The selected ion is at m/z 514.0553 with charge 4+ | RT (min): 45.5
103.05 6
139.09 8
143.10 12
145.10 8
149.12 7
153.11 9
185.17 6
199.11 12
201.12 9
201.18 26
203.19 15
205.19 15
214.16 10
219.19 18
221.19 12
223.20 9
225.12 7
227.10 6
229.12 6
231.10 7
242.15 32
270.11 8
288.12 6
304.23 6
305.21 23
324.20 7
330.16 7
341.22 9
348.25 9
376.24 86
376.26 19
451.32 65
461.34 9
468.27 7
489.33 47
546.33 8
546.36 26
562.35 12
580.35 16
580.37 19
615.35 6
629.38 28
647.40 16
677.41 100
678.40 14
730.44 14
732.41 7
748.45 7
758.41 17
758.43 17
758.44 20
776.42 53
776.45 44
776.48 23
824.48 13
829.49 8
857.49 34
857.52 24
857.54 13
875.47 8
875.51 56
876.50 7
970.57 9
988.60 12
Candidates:
* [+304.2054]-ALGTEVIQLFPEK[+304.2054] (prob. 0.99)
Mods: an iTRAQ 8-plex tag on the N-terminus and an iTRAQ 8-plex tag on K13
Formula: C81[13C]14H157N21[15N]2O26
Theoretical neutral mass: 2052.2081 Da
Precursor error: -7.8 ppm
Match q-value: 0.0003
Order not fixed by the main ion series: Q8-L9
Ions assigned: 199.11: int(PE-CO), 227.10: int(PE), 242.15: int(IQ), 270.11: int(GTE-H2O), 288.12: int(GTE), 348.25: a1, 376.24: b1, 451.32: y1, 461.34: a2, 489.33: b2, 546.36: b3, 562.35: y2-H2O, 580.37: y2, 629.38: b4-H2O, 647.40: b4, 677.41: y3, 748.45: a5, 758.43: b5-H2O, 776.45: b5, 824.48: y4, 857.49: b6-H2O, 875.51: b6, 988.60: b7

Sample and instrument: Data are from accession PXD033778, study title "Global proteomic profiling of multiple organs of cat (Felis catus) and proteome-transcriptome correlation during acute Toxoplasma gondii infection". The sample was taken from Felis catus. Tissue lysed in urea/thiourea, trypsin digestion, 8-plex iTRAQ labelling, SCX into 20 fractions, nanoLC on C18, TripleTOF 5600 data-dependent acquisition. Peptides were generated by digestion with trypsin. Tandem mass spectra were obtained on TripleTOF 5600.